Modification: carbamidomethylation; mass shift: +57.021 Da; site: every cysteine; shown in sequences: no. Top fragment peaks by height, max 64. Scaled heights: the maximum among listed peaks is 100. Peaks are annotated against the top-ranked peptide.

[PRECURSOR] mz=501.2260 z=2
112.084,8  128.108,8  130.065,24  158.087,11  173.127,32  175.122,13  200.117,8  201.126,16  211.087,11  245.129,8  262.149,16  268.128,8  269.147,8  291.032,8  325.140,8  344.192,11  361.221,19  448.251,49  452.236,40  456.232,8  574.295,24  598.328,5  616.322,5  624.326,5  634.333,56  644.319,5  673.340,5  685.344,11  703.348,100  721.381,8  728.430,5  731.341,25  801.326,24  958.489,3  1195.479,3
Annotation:
175.122  y1
262.149  y2
361.221  y3
448.251  y4
634.333  y5
801.326  y6
201.126  b2
245.129  y2-NH3
344.192  y3-NH3
616.322  y5-H2O
703.348  y6-H3PO4
456.232  b4-H3PO4
173.127  a2
452.236  precursor-H3PO4(2+)
Peptide call: SLS(+79.97)WSVSR - almost certain, 99%
Modifications: phosphorylation on S3; Calculated monoisotopic mass: 1000.4379 Da; Cleavages seen: 6 of 7; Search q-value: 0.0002

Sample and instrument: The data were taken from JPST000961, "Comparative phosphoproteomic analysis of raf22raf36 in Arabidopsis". Sample source (organism): Arabidopsis thaliana. The study examines how the Raf-like kinases Raf36 and Raf22, which act downstream of SnRK2 kinases, shape abscisic acid (ABA) signalling in Arabidopsis. Phosphoproteomes of wild-type and raf22raf36-1 double mutant plants were compared to find proteins phosphorylated downstream of these kinases. Enzyme: trypsin. Data were collected on TripleTOF 5600.